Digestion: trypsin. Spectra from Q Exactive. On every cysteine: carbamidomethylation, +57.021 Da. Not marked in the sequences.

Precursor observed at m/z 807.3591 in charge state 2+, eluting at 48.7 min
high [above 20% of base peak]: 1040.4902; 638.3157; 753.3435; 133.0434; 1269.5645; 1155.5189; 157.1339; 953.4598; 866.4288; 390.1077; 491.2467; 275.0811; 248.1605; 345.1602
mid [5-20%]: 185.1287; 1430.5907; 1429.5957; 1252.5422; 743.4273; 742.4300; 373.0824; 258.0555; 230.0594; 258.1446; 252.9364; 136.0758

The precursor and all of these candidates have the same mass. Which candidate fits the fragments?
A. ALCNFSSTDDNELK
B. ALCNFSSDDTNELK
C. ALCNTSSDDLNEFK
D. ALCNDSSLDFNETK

Choice D, ALCNDSSLDFNETK. Looking at matched b and y ions, we get 5 for A, 5 for B, 5 for C and 12 for D.

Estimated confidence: very strong
What each peak is:
- 133.0434: C(cam) immonium
- 157.1339: a2
- 185.1287: b2
- 248.1605: y2
- 275.0811: int CN
- 345.1602: b3
- 390.1077: int CND
- 491.2467: y4
- 638.3157: y5
- 753.3435: y6
- 866.4288: y7
- 953.4598: y8
- 1040.4902: y9
- 1155.5189: y10
- 1252.5422: y11-NH3
- 1269.5645: y11
- 1429.5957: y12
- 1430.5907: y12 M+1